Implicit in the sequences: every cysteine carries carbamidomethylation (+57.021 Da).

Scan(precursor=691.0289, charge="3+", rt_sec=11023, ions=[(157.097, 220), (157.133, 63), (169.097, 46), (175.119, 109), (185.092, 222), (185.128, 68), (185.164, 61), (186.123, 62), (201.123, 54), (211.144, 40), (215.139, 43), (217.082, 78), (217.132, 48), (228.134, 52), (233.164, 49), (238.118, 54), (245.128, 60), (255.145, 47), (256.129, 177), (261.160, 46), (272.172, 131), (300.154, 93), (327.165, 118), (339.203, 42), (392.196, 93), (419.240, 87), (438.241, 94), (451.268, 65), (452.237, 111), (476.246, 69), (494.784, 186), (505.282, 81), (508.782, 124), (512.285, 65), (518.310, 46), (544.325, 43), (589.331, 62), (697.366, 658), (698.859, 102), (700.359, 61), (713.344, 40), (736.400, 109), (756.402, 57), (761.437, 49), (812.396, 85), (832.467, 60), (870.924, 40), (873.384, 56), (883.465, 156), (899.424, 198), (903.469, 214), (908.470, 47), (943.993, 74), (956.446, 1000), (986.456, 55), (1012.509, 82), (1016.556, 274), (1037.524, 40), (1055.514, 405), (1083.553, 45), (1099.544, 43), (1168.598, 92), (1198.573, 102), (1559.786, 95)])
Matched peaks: none
Match: unassigned

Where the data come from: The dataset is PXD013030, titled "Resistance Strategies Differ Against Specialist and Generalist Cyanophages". Digestion protease: trypsin. Spectra were acquired by HCD fragmentation; the instrument was Q Exactive.